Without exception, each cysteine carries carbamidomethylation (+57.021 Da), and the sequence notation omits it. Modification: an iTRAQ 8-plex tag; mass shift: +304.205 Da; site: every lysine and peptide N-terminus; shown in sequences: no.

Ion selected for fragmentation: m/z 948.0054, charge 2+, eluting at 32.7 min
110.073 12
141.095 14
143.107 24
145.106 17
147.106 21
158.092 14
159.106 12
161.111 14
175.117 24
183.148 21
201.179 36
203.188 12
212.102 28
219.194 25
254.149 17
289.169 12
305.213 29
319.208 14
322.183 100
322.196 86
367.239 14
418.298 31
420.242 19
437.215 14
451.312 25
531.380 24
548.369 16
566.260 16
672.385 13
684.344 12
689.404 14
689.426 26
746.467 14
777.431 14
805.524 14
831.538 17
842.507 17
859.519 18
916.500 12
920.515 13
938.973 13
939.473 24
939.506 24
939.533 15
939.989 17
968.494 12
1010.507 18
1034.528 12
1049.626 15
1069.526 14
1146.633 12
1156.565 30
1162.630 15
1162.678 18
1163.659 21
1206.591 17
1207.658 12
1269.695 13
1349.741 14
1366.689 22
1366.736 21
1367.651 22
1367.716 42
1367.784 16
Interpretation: LRDGLPLMEEDFR
Probability: 0.99
Modified residues: only the fixed ones; Theoretical neutral mass: 1893.9925 Da; Mass error: +2.0 ppm; Explained intensity: 27%; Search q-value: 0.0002; Precursor neutral mass: 1893.996 Da; Order not fixed by the main ion series: R2-D3, G4-L5, P6-E9
Fragment annotation:
322.18,y(2)
418.30,b(1)
305.21,tag ion
689.43,b(3)
939.51,prec-NH3^2
175.12,y(1)
859.52,b(5)
1206.59,y(10)
842.51,b(5)-NH3
831.54,a(5)
566.26,y(4)
437.22,y(3)
158.09,y(1)-NH3
672.39,b(3)-NH3

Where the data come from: organism=Arachis hypogaea. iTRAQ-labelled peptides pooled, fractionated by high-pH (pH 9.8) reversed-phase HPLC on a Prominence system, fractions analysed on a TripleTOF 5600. Conditions of this sample: run type: fraction series; material: shell; extract: high-pH reversed-phase peptide fraction; itraq channels: mixed treatment conditions. Protease: trypsin. Instrument | TripleTOF 5600.